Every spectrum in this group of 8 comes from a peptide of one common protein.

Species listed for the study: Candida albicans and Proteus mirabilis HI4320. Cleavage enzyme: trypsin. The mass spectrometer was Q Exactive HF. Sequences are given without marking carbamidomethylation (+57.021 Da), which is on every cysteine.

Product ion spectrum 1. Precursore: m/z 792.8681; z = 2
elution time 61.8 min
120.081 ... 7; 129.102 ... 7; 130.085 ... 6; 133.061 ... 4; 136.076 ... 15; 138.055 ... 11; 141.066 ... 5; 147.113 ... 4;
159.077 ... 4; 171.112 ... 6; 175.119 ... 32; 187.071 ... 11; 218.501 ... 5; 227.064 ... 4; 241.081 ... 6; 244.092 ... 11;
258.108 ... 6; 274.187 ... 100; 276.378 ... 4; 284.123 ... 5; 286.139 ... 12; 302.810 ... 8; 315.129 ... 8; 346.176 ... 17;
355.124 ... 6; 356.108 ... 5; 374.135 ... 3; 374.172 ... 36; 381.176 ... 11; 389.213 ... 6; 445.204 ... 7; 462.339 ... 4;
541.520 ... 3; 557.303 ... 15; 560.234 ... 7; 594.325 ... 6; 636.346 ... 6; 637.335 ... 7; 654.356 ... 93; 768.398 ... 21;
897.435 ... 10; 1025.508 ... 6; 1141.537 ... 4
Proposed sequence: [-17.0265]-QYVADQENPPADVR, firm
Matched peaks: 136.076 immonium Y, 159.077 int AD-CO, 171.112 int VA, 175.119 y1, 187.071 int AD, 244.092 int DQ, 258.108 int QE, 274.187 y2, 284.123 int PAD, 286.139 int VAD, 315.129 int ADQ, 346.176 a3, 374.172 b3, 381.176 int PPAD, 389.213 y3, 445.204 b4, 557.303 y5, 560.234 b5, 636.346 y6-H2O, 637.335 y6-NH3, 654.356 y6, 768.398 y7, 897.435 y8, 1025.508 y9

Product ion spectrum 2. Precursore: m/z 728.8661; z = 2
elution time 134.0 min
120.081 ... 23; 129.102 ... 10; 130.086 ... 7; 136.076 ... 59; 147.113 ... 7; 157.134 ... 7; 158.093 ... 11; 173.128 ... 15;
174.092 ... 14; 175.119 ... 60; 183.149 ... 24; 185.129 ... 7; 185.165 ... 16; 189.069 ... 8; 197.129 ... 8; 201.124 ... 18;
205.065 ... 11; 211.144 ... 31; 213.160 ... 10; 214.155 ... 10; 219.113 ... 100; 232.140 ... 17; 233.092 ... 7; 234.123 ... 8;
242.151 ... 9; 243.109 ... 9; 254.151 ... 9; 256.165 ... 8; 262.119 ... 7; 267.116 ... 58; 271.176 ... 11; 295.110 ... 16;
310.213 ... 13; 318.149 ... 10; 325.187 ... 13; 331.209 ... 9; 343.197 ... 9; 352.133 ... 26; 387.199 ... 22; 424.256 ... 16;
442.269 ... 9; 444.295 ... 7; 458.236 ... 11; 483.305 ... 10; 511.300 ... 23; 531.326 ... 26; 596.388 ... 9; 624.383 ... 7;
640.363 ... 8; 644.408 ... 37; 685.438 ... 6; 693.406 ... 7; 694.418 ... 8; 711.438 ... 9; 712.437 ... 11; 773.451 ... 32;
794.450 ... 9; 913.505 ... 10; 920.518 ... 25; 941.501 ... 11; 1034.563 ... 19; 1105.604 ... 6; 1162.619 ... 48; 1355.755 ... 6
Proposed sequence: YMGANFELSLVGR, firm
Matched peaks: 120.081 immonium F, 136.076 immonium Y, 158.093 y1-NH3, 173.128 int LS-CO, 175.119 y1, 185.165 int LV-CO, 189.069 int MG, 201.124 int LS, 213.160 int LV, 232.140 y2, 234.123 int NF-CO, 243.109 int GAN, 262.119 int NF, 267.116 a2, 295.110 b2, 331.209 y3, 352.133 b3, 444.295 y4, 531.326 y5, 644.408 y6, 773.451 y7, 920.518 y8, 1034.563 y9, 1105.604 y10, 1162.619 y11

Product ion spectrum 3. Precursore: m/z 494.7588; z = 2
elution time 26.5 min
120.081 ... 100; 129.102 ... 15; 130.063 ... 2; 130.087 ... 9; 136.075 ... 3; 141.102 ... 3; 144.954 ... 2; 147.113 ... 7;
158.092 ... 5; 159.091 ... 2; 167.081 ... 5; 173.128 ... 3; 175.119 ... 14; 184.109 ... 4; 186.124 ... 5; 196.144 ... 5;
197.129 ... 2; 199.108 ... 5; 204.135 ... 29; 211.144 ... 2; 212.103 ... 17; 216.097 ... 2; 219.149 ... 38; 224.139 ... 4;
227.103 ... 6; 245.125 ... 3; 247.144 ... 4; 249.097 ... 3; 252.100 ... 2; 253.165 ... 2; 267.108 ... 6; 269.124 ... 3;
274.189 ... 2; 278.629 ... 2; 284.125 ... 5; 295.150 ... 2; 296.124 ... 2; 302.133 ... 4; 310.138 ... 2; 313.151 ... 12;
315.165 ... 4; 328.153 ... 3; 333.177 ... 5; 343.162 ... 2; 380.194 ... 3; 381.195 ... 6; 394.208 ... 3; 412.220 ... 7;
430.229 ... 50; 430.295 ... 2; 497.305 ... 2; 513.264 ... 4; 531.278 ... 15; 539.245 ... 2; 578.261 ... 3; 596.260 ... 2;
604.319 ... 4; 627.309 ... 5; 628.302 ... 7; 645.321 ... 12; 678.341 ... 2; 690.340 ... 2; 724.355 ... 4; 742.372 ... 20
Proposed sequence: VFPNTPEGK, firm
Matched peaks: 120.081 immonium F, 129.102 y1-H2O, 130.087 y1-NH3, 147.113 y1, 184.109 int PN-CO, 186.124 y2-H2O, 199.108 int TP, 204.135 y2, 212.103 int PN, 216.097 int NT, 219.149 a2, 227.103 int PE, 247.144 b2, 284.125 int PEG, 310.138 int TPE-H2O, 313.151 int PNT, 315.165 y3-H2O, 328.153 int TPE, 333.177 y3, 412.220 y4-H2O, 430.229 y4, 513.264 y5-H2O, 531.278 y5, 539.245 int PNTPE, 627.309 y6-H2O, 645.321 y6, 742.372 y7

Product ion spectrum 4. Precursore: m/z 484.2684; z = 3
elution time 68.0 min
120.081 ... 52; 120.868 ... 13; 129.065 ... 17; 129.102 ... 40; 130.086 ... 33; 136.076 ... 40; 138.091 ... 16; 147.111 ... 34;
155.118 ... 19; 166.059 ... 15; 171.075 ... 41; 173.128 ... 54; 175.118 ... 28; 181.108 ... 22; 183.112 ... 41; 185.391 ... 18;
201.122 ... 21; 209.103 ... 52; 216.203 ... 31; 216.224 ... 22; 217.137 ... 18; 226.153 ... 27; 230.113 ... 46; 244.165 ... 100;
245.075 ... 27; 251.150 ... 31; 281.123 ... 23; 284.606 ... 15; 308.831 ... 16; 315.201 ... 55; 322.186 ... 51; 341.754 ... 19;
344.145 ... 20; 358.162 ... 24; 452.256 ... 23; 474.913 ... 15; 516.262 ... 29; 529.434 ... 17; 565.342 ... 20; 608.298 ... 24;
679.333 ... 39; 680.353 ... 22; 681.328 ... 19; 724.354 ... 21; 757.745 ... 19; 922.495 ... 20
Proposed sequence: LSTQVDEILHAPK, firm
Matched peaks: 129.102 y1-H2O, 130.086 y1-NH3, 147.111 y1, 173.128 a2, 183.112 b2-H2O, 201.122 b2, 226.153 y2-H2O, 244.165 y2, 315.201 y3, 322.186 int LHA, 344.145 int VDE, 452.256 y4, 565.342 y5, 922.495 y8

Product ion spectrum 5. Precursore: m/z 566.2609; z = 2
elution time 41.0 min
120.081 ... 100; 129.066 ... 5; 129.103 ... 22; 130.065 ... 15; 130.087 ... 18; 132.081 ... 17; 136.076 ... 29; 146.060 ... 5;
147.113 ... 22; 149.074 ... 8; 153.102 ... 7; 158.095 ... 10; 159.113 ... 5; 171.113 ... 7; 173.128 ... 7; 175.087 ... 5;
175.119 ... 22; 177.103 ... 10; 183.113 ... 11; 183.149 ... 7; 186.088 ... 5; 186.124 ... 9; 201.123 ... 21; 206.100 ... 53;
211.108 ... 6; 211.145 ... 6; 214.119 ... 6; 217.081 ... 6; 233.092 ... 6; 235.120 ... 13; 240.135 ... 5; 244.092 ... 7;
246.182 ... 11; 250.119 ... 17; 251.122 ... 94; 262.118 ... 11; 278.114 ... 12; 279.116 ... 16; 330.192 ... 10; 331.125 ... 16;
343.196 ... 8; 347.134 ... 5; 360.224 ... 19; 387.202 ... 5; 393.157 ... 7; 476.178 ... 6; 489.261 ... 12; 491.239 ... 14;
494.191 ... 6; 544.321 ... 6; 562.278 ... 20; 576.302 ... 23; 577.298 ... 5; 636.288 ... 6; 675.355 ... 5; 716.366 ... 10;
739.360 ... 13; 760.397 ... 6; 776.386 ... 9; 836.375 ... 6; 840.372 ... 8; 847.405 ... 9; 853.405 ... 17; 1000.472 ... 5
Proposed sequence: MFNYSENVK, firm
Matched peaks: 120.081 immonium F, 129.103 y1-H2O, 130.087 y1-NH3, 136.076 immonium Y, 147.113 y1, 186.124 int NV-CO, 214.119 int NV, 217.081 int SE, 244.092 int EN, 246.182 y2, 250.119 int NY-CO, 251.122 a2, 262.118 int FN, 278.114 int NY, 279.116 b2, 331.125 int SEN, 343.196 y3-NH3, 360.224 y3, 393.157 b3, 489.261 y4, 494.191 int NYSE, 576.302 y5, 739.360 y6, 836.375 y7-NH3, 853.405 y7, 1000.472 y8

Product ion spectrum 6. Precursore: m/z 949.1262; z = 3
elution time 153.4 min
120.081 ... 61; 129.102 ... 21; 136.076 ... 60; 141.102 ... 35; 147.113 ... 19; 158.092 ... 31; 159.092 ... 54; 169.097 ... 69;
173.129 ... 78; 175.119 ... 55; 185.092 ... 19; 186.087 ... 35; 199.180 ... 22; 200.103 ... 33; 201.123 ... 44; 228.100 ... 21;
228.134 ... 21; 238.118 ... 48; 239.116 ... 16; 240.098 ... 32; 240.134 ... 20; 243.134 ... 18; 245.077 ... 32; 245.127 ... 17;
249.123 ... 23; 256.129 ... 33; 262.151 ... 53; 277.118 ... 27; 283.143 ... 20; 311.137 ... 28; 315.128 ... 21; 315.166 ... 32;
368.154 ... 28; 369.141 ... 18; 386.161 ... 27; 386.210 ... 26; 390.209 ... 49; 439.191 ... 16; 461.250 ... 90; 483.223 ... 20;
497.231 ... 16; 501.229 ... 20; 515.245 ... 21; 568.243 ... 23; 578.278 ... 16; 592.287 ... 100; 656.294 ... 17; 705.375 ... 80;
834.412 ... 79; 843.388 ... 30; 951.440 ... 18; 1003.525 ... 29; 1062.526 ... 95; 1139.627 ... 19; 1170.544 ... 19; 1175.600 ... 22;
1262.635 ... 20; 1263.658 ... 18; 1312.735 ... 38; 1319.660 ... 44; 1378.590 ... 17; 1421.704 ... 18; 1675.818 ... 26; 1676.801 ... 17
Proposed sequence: SLNAEAQEQQAPASTGSLLDEIMAQSR, firm
Matched peaks: 141.102 int AP-CO, 158.092 y1-NH3, 169.097 int AP, 173.129 a2, 175.119 y1, 186.087 int NA, 200.103 int AQ, 201.123 b2, 228.134 int LN, 238.118 int PAS-H2O, 240.134 int APA, 243.134 int EI, 245.077 int DE, 245.127 y2-NH3, 256.129 int PAS, 262.151 y2, 315.128 int NAE, 315.166 b3, 390.209 y3, 461.250 y4, 497.231 b5-H2O, 501.229 int PASTGS, 515.245 b5, 592.287 y5, 705.375 y6, 834.412 y7, 843.388 b8, 1062.526 y9, 1170.544 b11, 1175.600 y10, 1262.635 y11, 1319.660 y12, 1675.818 y16

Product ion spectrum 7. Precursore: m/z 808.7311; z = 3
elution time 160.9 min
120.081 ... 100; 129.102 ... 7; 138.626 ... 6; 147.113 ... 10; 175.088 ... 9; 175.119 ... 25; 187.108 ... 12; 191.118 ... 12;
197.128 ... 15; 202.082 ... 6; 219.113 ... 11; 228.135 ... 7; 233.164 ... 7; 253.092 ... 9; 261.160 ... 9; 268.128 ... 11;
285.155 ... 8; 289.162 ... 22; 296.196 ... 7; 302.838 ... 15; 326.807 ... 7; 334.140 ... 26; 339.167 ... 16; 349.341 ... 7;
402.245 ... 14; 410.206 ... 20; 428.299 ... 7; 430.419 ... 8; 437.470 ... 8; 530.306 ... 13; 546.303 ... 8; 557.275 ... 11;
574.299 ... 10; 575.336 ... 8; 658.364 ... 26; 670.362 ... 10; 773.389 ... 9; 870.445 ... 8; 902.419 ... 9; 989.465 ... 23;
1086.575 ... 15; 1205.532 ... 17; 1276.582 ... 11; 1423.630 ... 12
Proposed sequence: QGVAAFISNIFASESEDQQINR, firm
Matched peaks: 120.081 immonium F, 175.119 y1, 191.118 int AF-CO, 202.082 int SN, 219.113 int AF, 228.135 int NI, 233.164 int FI-CO, 261.160 int FI, 268.128 b3-NH3, 285.155 b3, 289.162 y2, 339.167 b4-NH3, 402.245 y3, 410.206 b5-NH3, 530.306 y4, 546.303 a6, 557.275 b6-NH3, 574.299 b6, 658.364 y5, 670.362 b7-NH3, 773.389 y6, 870.445 b9-H2O, 902.419 y7, 989.465 y8, 1205.532 y10, 1276.582 y11, 1423.630 y12

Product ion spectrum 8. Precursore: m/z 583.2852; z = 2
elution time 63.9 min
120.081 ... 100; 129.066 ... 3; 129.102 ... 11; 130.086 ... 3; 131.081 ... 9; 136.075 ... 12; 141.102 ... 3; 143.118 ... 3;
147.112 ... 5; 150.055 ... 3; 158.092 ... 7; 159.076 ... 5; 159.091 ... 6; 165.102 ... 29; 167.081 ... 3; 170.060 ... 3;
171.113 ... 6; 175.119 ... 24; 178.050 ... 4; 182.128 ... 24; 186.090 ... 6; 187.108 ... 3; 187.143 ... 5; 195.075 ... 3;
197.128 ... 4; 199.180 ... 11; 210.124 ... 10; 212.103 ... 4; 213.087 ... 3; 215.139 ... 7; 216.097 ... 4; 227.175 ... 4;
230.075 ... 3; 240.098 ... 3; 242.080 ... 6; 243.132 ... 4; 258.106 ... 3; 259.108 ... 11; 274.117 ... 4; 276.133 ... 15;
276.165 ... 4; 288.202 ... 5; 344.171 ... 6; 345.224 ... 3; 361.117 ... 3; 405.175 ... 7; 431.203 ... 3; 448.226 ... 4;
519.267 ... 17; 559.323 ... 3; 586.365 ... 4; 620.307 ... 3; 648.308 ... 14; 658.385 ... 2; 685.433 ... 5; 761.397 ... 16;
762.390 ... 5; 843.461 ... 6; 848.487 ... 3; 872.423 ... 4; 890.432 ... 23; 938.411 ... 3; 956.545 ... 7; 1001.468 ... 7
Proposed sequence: FQEIEASWR, firm
Matched peaks: 120.081 immonium F, 131.081 int AS-CO, 158.092 y1-NH3, 159.076 int AS, 159.091 immonium W, 175.119 y1, 215.139 int EI-CO, 240.098 int QE-H2O, 243.132 int EI, 258.106 int QE, 259.108 b2-NH3, 274.117 int SW, 276.133 b2, 344.171 y2-NH3, 405.175 b3, 431.203 y3-NH3, 448.226 y3, 519.267 y4, 648.308 y5, 761.397 y6, 872.423 y7-H2O, 890.432 y7, 1001.468 y8-NH3

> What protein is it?
Type VI secretion system contractile sheath large subunit (PMI0748, B4ET60, Proteus mirabilis).

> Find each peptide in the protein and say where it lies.
SLNAEAQEQQAPASTGSLLDEIMAQSR (9-35), QGVAAFISNIFASESEDQQINR (48-69), LSTQVDEILHAPK (83-95), FQEIEASWR (96-104), MFNYSENVK (265-273), VFPNTPEGK (376-384), QYVADQENPPADVR (436-449), YMGANFELSLVGR (483-495).

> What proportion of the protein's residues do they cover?
Covered: 116 of 499 residues = 23%.